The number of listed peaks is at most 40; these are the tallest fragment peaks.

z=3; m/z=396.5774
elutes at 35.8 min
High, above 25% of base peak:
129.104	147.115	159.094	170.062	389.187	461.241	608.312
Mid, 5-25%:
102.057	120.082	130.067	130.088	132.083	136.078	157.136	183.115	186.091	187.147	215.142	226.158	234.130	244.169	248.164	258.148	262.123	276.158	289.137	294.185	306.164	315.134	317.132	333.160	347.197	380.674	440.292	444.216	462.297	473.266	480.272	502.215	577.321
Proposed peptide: IKVGDNVTLTK
Est. probability: 0.90
Not ruled out: none close
Mass error: +15.3 ppm | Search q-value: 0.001 | Observed mass: 1186.710 Da
Fragment annotation:
y1 +K 147.115
y2 +T 248.164
y4 +TL 462.297
y1-NH3 130.088

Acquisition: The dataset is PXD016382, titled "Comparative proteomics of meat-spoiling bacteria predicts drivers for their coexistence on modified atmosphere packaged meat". Sample conditions: material: bacterial cells; medium: meat simulation medium; time: exponential growth phase. Protein digestion was performed with trypsin. Instrument used: Q Exactive HF-X. Fragmentation used: HCD.